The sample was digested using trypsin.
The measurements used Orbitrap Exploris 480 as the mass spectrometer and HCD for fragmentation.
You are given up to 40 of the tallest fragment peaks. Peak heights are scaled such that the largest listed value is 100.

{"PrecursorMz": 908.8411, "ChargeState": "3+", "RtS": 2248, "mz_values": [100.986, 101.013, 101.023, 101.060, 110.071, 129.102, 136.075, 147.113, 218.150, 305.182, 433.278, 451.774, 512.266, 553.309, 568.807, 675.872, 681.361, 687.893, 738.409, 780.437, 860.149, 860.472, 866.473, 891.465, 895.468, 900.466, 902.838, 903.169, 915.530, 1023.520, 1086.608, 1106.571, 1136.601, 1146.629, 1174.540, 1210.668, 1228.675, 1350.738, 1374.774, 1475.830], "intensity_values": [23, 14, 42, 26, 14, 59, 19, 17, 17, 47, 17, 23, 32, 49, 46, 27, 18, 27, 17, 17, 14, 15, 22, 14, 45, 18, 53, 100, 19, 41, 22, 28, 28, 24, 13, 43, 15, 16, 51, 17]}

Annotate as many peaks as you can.
  147.113 y1+ +K
  218.150 y2+ +A
  305.182 y3+ +S
  433.278 y4+ +K
  451.774 y8++
  1374.774 y12+
  687.893 y12++
  1475.830 y13+ +T
  738.409 y13++
  915.530 y16++ +QLL
  1086.608 y19++ +QVD
  553.309 b5+
  681.361 b6+ +Q
  780.437 b7+ +V
  895.468 b8+ +D
  1023.520 b9+ +Q
  512.266 b9++
  1136.601 b10+ +L
  568.807 b10++
  1350.738 b12+ +LT
  675.872 b12++
  1146.629 b20++
  1210.668 b21++ +K
  129.102 y1-H2O+
  902.838 precursor-H2O+++
  903.169 precursor-NH3+++

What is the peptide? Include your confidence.
RIPADQVDQLLTPIFDREAIKSAK
How sure: 0.99

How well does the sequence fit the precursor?
The m/z should be 908.8396 in theory, so the error is +1.6 ppm.